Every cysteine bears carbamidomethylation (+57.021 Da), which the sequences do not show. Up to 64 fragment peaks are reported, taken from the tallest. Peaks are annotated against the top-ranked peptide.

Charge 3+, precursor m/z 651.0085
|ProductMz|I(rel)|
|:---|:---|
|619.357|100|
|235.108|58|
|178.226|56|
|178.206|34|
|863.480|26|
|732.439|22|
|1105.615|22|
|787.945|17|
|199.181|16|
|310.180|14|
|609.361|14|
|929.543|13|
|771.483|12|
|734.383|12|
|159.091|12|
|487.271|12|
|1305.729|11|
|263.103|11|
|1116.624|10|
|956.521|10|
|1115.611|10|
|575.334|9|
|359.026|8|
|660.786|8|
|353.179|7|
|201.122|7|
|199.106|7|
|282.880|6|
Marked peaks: 619.357 -> y5 | 235.108 -> a2 | 863.480 -> y7 | 732.439 -> y6 | 1105.615 -> y8 | 787.945 -> y13²⁺ | 310.180 -> y5²⁺ | 487.271 -> K(gg)ML internal | 1305.729 -> y10 | 263.103 -> b2 | 201.122 -> TV internal | 199.106 -> PT internal
Proposed sequence: DFNPTATVK(gg)MLPTFVR [very likely]
Chemical formula: C88H139N23O25S; Calculated monoisotopic mass: 1950.0033 Da; Explained intensity: 56%; Cleavages seen: 7 of 15; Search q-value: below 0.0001; Species: Homo sapiens; Observed mass: 1950.004 Da

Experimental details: The sample derives from Homo sapiens. Conditions of this sample: strain: HEK293T; material: cells; genotype: mysterin RZ finger mutant (H4509A) overexpression; extract: K-ε-GG ubiquitin remnant peptide enrichment. The sample was digested using trypsin. The instrument in this experiment was Orbitrap Fusion Lumos; ions were fragmented by HCD.